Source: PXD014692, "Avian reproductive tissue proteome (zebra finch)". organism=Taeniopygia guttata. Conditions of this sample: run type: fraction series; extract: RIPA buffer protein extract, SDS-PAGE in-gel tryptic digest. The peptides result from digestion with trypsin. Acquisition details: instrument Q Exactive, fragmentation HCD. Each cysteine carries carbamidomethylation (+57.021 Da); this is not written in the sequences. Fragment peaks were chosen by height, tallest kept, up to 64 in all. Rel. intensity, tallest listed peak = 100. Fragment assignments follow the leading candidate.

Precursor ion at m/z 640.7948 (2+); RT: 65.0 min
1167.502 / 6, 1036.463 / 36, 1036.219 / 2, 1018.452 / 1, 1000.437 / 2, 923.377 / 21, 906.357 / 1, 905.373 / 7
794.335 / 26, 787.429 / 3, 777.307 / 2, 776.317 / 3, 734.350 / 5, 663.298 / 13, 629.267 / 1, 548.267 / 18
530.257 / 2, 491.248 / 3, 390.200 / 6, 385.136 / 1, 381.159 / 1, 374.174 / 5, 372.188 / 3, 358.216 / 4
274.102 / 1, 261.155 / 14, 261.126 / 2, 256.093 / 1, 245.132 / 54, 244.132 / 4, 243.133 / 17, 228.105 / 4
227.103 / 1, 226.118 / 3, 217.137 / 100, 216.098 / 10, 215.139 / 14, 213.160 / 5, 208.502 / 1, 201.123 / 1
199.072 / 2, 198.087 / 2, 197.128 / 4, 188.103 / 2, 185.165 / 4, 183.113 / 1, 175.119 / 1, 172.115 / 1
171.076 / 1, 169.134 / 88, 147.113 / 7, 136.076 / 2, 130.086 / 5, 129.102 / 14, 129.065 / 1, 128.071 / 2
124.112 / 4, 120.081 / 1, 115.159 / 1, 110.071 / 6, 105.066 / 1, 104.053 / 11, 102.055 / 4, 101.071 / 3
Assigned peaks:
147.11	y1
261.16	y2
390.20	y3
491.25	y4
548.27	y5
663.30	y6
794.34	y7
923.38	y8
1036.46	y9
1167.50	y10
245.13	b2
358.22	b3
129.10	y1-H2O
130.09	y1-NH3
244.13	y2-NH3
372.19	y3-H2O
530.26	y5-H2O
776.32	y7-H2O
777.31	y7-NH3
905.37	y8-H2O
906.36	y8-NH3
1018.45	y9-H2O
217.14	a2
215.14	int(LE-CO)
243.13	int(LE)
256.09	int(DGT-H2O)
274.10	int(DGT)
374.17	int(MLE)
102.06	E immonium
104.05	M immonium
Best match: LMLEMDGTENK (high, 99%)
Mods: none
Molecular formula: C52H89N13O20S2
Calculated mass: 1279.5788 Da
Mass error: -2.9 ppm
Intensity explained: 70%
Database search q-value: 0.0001
Order taken from the database: none